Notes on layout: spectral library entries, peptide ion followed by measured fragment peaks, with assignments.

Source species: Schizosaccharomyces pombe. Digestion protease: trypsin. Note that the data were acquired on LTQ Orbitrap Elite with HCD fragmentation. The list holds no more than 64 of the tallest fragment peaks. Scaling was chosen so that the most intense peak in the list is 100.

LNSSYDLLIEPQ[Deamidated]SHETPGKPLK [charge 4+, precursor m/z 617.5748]
> 136.075 (3) <Y immonium>
> 183.113 (4)
> 199.181 (4) <int. LL-28>
> 200.139 (2) <a2>
> 215.140 (5) <int. IE-28>
> 227.175 (4) <int. LL>
> 228.135 (9) <b2>
> 243.134 (11) <int. IE>
> 279.098 (2) <int. YD>
> 315.166 (3) <b3>
> 357.249 (11) <y3>
> 366.129 (3) <int. SYD>
> 440.571 (11) <y12^3+>
> 453.163 (3) <int. SSYD>
> 453.733 (3)
> 477.583 (4)
> 521.281 (4) <y14^3+>
> 547.305 (2) <y10^2+>
> 558.975 (2) <y15^3+>
> 566.252 (3)
> 574.289 (3)
> 580.238 (2) <int. PQ[Deamidated]SHE>
> 611.827 (3) <y11^2+>
> 612.321 (2)
> 639.420 (7) <y6>
> 645.256 (2)
> 651.343 (5) <y12-18^2+>
> 659.862 (15)
> 660.353 (100) <y12^2+>
> 662.275 (5) <b6-18>
> 663.266 (6) <b6-17>
> 679.328 (3)
> 680.287 (18) <b6>
> 715.380 (5)
> 715.868 (32) <y13-18^2+>
> 724.377 (5)
> 724.873 (37) <y13^2+>
> 740.460 (4) <y7>
> 748.350 (2)
> 757.347 (2)
> 758.343 (4)
> 763.406 (3)
> 763.909 (3)
> 765.382 (4) <a7>
> 772.906 (2) <y14-17^2+>
> 775.362 (9) <b7-18>
> 776.351 (15) <b7-17>
> 780.925 (12)
> 781.416 (75) <y14^2+>
> 793.373 (22) <b7>
> 837.467 (3)
> 837.958 (20) <y15^2+>
> 869.511 (3) <y8>
> 888.449 (6) <b8-18>
> 889.437 (10) <b8-17>
> 894.499 (5) <y16^2+>
> 906.457 (16) <b8>
> 952.011 (3) <y17^2+>
> 952.521 (5) <y17^2+ isotope>
> 963.450 (2) <b17^2+>
> 1019.537 (2) <b9>
> 1033.543 (2) <y18^2+>
> 1093.591 (2) <y10>
> 1319.685 (3) <y12>
Confidence: almost certain, 98%